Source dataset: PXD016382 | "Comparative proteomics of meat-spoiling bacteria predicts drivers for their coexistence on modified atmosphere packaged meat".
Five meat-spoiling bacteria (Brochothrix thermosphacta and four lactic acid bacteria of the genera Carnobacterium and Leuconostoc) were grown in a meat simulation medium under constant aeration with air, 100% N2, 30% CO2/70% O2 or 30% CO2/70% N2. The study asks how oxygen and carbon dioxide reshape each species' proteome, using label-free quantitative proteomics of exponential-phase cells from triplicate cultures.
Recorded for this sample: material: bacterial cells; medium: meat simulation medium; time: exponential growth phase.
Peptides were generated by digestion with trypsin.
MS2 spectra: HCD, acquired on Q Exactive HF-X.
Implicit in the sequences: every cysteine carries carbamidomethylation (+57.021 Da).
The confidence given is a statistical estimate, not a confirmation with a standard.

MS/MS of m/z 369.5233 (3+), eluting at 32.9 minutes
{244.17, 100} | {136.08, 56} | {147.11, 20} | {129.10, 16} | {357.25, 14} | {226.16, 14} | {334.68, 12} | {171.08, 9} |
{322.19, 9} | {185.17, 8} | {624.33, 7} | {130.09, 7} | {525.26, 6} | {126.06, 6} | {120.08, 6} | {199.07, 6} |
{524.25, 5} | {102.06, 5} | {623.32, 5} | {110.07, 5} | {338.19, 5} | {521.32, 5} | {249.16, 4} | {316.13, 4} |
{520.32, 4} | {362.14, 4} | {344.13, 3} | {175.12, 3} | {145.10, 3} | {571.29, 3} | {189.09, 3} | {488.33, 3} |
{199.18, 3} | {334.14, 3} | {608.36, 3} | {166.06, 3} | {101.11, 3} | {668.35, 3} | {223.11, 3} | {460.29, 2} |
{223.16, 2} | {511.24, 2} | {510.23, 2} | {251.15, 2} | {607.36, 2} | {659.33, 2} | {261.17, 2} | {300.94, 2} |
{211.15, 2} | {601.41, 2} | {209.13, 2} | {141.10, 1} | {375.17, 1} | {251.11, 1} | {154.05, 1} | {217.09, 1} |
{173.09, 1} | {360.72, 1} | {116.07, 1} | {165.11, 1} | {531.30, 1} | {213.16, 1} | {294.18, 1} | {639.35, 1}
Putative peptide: TAFQFGNHGK, probability 80%
Neutral mass: 1105.548 Da
Annotation:
147.11 y_1
130.09 y_1-NH3
120.08 Imm-F
110.07 Imm-H
145.10 a_2
659.33 y_6
173.09 b_2